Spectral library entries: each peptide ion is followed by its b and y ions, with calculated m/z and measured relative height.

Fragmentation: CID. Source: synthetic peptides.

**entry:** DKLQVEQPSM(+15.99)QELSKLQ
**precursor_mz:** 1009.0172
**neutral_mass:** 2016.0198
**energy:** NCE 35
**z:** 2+
│ peak_mz │ Relative intensity (%) │ annotation │
│ 357.213 │ 4 │ b3 │
│ 388.255 │ 5 │ y3 │
│ 469.751 │ 2 │ b8^2+ │
│ 475.287 │ 9 │ y4 │
│ 485.272 │ 5 │ b4 │
│ 584.340 │ 11 │ b5 │
│ 588.372 │ 7 │ y5 │
│ 588.800 │ 5 │ y10^2+ │
│ 713.383 │ 14 │ b6 │
│ 717.414 │ 5 │ y6 │
│ 771.877 │ 4 │ b13^2+ │
│ 815.393 │ 5 │ b14^2+ │
│ 830.914 │ 4 │ y14^2+ │
│ 841.441 │ 36 │ b7 │
│ 845.473 │ 4 │ y7 │
│ 879.441 │ 9 │ b15^2+ │
│ 887.456 │ 9 │ y15^2+ │
│ 935.983 │ 100 │ b16^2+ │
│ 938.494 │ 4 │ b8 │
│ 951.504 │ 48 │ y16^2+ │
│ 992.508 │ 4 │ y8 │
│ 1025.526 │ 2 │ b9 │
│ 1079.540 │ 4 │ y9 │
│ 1172.562 │ 5 │ b10 │
│ 1176.593 │ 80 │ y10 │
│ 1300.620 │ 5 │ b11 │
│ 1304.651 │ 11 │ y11 │
│ 1429.663 │ 9 │ b12 │
│ 1433.694 │ 23 │ y12 │
│ 1532.762 │ 14 │ y13 │
│ 1542.747 │ 14 │ b13 │
│ 1629.779 │ 7 │ b14 │
│ 1660.821 │ 4 │ y14 │
│ 1757.874 │ 2 │ b15 │
END

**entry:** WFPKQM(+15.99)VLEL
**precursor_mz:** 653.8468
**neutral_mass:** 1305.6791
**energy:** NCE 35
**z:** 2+
│ peak_mz │ Relative intensity (%) │ annotation │
│ 261.145 │ 8 │ y2 │
│ 334.155 │ 24 │ b2 │
│ 374.229 │ 4 │ y3 │
│ 431.208 │ 2 │ b3 │
│ 467.236 │ 4 │ b7^2+ │
│ 473.297 │ 2 │ y4 │
│ 487.273 │ 29 │ y8^2+ │
│ 523.778 │ 20 │ b8^2+ │
│ 560.807 │ 7 │ y9^2+ │
│ 588.299 │ 66 │ b9^2+ │
│ 620.332 │ 3 │ y5 │
│ 687.361 │ 2 │ b5 │
│ 748.391 │ 2 │ y6 │
│ 834.397 │ 3 │ b6 │
│ 876.486 │ 2 │ y7 │
│ 933.465 │ 11 │ b7 │
│ 973.539 │ 100 │ y8 │
│ 1046.549 │ 22 │ b8 │
│ 1120.607 │ 2 │ y9 │
│ 1175.592 │ 1 │ b9 │
END

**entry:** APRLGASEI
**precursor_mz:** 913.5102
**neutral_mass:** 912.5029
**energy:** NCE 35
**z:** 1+
│ peak_mz │ Relative intensity (%) │ annotation │
│ 325.198 │ 11 │ b3 │
│ 438.282 │ 3 │ b4 │
│ 495.304 │ 3 │ b5 │
│ 566.341 │ 6 │ b6 │
│ 589.319 │ 9 │ y6 │
│ 653.373 │ 11 │ b7 │
│ 745.420 │ 100 │ y7 │
│ 782.416 │ 97 │ b8 │
│ 842.473 │ 9 │ y8 │
END

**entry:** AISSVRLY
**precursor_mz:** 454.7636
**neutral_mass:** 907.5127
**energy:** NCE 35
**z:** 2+
│ peak_mz │ Relative intensity (%) │ annotation │
│ 182.081 │ 7 │ y1 │
│ 185.128 │ 26 │ b2 │
│ 272.160 │ 5 │ b3 │
│ 295.165 │ 5 │ y2 │
│ 359.193 │ 1 │ b4 │
│ 362.703 │ 7 │ y6^2+ │
│ 419.245 │ 1 │ y7^2+ │
│ 550.335 │ 8 │ y4 │
│ 614.362 │ 6 │ b6 │
│ 637.367 │ 9 │ y5 │
│ 724.399 │ 100 │ y6 │
│ 727.446 │ 10 │ b7 │
END

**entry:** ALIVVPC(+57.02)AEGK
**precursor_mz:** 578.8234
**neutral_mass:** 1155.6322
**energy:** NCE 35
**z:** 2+
│ peak_mz │ Relative intensity (%) │ annotation │
│ 185.128 │ 6 │ b2 │
│ 204.134 │ 1 │ y2 │
│ 298.213 │ 20 │ b3 │
│ 397.281 │ 27 │ b4 │
│ 486.763 │ 24 │ y9^2+ │
│ 496.349 │ 56 │ b5 │
│ 661.297 │ 100 │ y6 │
│ 760.366 │ 44 │ y7 │
│ 824.470 │ 1 │ b8 │
│ 859.434 │ 42 │ y8 │
│ 953.512 │ 3 │ b9 │
│ 972.518 │ 11 │ y9 │
END

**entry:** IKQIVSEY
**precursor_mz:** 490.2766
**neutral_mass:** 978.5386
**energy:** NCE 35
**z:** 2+
│ peak_mz │ Relative intensity (%) │ annotation │
│ 182.081 │ 21 │ y1 │
│ 242.186 │ 10 │ b2 │
│ 311.124 │ 6 │ y2 │
│ 370.245 │ 6 │ b3 │
│ 398.156 │ 73 │ y3 │
│ 399.740 │ 19 │ b7^2+ │
│ 483.329 │ 15 │ b4 │
│ 497.224 │ 18 │ y4 │
│ 582.397 │ 100 │ b5 │
│ 610.308 │ 4 │ y5 │
│ 669.429 │ 10 │ b6 │
│ 738.367 │ 20 │ y6 │
│ 798.472 │ 33 │ b7 │
│ 866.462 │ 4 │ y7 │
END

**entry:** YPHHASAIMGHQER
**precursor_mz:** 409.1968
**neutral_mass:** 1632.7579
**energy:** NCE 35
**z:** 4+
│ peak_mz │ Relative intensity (%) │ annotation │
│ 175.119 │ 2 │ y1 │
│ 216.614 │ 1 │ y3^2+ │
│ 261.123 │ 10 │ b2 │
│ 268.124 │ 3 │ b4^2+ │
│ 285.143 │ 4 │ y4^2+ │
│ 290.813 │ 2 │ y7^3+ │
│ 304.162 │ 6 │ y2 │
│ 313.654 │ 3 │ y5^2+ │
│ 314.492 │ 2 │ y8^3+ │
│ 343.503 │ 2 │ y9^3+ │
│ 347.159 │ 3 │ b6^2+ │
│ 367.182 │ 3 │ y10^3+ │
│ 379.174 │ 14 │ y6^2+ │
│ 382.677 │ 2 │ b7^2+ │
│ 398.182 │ 3 │ b3 │
│ 401.522 │ 6 │ b11^3+ │
│ 412.868 │ 2 │ y11^3+ │
│ 432.220 │ 9 │ y3 │
│ 435.716 │ 12 │ y7^2+ │
│ 439.219 │ 2 │ b8^2+ │
│ 444.208 │ 2 │ b12^3+ │
│ 458.555 │ 69 │ y12^3+ │
│ 471.235 │ 12 │ y8^2+ │
│ 487.223 │ 1 │ b13^3+ │
│ 490.905 │ 100 │ y13^3+ │
│ 504.740 │ 1 │ b9^2+ │
│ 514.751 │ 12 │ y9^2+ │
│ 533.250 │ 2 │ b10^2+ │
│ 535.241 │ 4 │ b4 │
│ 550.269 │ 6 │ y10^2+ │
│ 569.279 │ 2 │ y4 │
│ 618.799 │ 17 │ y11^2+ │
│ 626.300 │ 5 │ y5 │
│ 757.341 │ 3 │ y6 │
END

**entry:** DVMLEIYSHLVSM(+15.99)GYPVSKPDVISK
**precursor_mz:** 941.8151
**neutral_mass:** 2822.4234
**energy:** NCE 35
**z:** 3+
│ peak_mz │ Relative intensity (%) │ annotation │
│ 346.143 │ 5 │ b3 │
│ 347.229 │ 3 │ y3 │
│ 437.256 │ 1 │ y8^2+ │
│ 446.297 │ 6 │ y4 │
│ 459.227 │ 3 │ b4 │
│ 486.790 │ 1 │ y9^2+ │
│ 535.316 │ 31 │ y10^2+ │
│ 544.758 │ 2 │ b9^2+ │
│ 588.270 │ 6 │ b5 │
│ 601.300 │ 2 │ b10^2+ │
│ 616.848 │ 4 │ y11^2+ │
│ 645.359 │ 3 │ y12^2+ │
│ 650.834 │ 9 │ b11^2+ │
│ 658.377 │ 23 │ y6 │
│ 701.354 │ 6 │ b6 │
│ 718.876 │ 4 │ y13^2+ │
│ 762.392 │ 14 │ y14^2+ │
│ 786.472 │ 6 │ y7 │
│ 796.378 │ 16 │ b14^2+ │
│ 811.927 │ 5 │ y15^2+ │
│ 864.417 │ 7 │ b7 │
│ 868.469 │ 7 │ y16^2+ │
│ 873.504 │ 17 │ y8 │
│ 877.910 │ 3 │ b15^2+ │
│ 926.436 │ 4 │ b16^2+ │
│ 951.449 │ 2 │ b8 │
│ 972.572 │ 7 │ y9 │
│ 975.971 │ 2 │ b17^2+ │
│ 980.514 │ 13 │ y18^2+ │
│ 1062.046 │ 32 │ y19^2+ │
│ 1069.625 │ 100 │ y10 │
│ 1083.534 │ 1 │ b19^2+ │
│ 1088.508 │ 5 │ b9 │
│ 1118.588 │ 24 │ y20^2+ │
│ 1183.109 │ 26 │ y21^2+ │
│ 1189.574 │ 14 │ b21^2+ │
│ 1201.592 │ 12 │ b10 │
│ 1232.688 │ 3 │ y11 │
│ 1239.108 │ 1 │ b22^2+ │
│ 1239.651 │ 17 │ y22^2+ │
│ 1289.710 │ 3 │ y12 │
│ 1295.650 │ 3 │ b23^2+ │
│ 1300.661 │ 40 │ b11 │
│ 1305.171 │ 3 │ y23^2+ │
│ 1339.166 │ 1 │ b24^2+ │
│ 1387.693 │ 4 │ b12 │
│ 1523.777 │ 3 │ y14 │
│ 1534.728 │ 1 │ b13 │
│ 1591.750 │ 4 │ b14 │
│ 1754.813 │ 11 │ b15 │
│ 1950.934 │ 1 │ b17 │
END

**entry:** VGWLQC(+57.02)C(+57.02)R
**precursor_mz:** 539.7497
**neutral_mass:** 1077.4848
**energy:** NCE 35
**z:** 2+
│ peak_mz │ Relative intensity (%) │ annotation │
│ 175.119 │ 4 │ y1 │
│ 312.123 │ 2 │ y4^2+ │
│ 335.150 │ 12 │ y2 │
│ 343.176 │ 40 │ b3 │
│ 368.665 │ 5 │ y5^2+ │
│ 456.261 │ 22 │ b4 │
│ 461.705 │ 87 │ y6^2+ │
│ 490.215 │ 26 │ y7^2+ │
│ 495.180 │ 57 │ y3 │
│ 584.319 │ 12 │ b5 │
│ 623.239 │ 100 │ y4 │
│ 736.323 │ 72 │ y5 │
│ 744.350 │ 5 │ b6 │
│ 904.380 │ 5 │ b7 │
│ 922.402 │ 6 │ y6 │
│ 979.424 │ 10 │ y7 │
END